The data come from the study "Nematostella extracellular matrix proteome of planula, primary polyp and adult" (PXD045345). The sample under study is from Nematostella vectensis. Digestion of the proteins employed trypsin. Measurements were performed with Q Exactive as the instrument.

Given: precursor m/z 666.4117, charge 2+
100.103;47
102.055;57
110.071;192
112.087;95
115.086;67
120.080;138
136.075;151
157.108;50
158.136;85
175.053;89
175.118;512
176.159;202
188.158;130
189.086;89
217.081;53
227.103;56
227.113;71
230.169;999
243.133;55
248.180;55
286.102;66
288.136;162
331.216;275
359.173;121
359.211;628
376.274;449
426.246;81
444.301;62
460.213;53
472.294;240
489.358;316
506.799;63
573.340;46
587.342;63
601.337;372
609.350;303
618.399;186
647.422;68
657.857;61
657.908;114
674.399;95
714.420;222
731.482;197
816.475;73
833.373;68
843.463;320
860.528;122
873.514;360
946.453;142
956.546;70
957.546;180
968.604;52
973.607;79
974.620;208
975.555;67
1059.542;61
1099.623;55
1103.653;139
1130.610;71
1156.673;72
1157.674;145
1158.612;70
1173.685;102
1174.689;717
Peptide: [+229.1629]-ELEIEIK[+229.1629] - toss-up / [+229.1629]-ELELELK[+229.1629] - long shot
I/L variants: identical fragment masses.
Ions assigned, assuming the first: 102.06 (immonium E), 230.17 (tag ion), 331.22 (a1), 359.21 (b1), 376.27 (y1), 444.30 (a2), 472.29 (b2), 489.36 (y2), 573.34 (a3), 601.34 (b3), 618.40 (y3), 714.42 (b4), 731.48 (y4), 843.46 (b5), 860.53 (y5), 956.55 (b6), 973.61 (y6)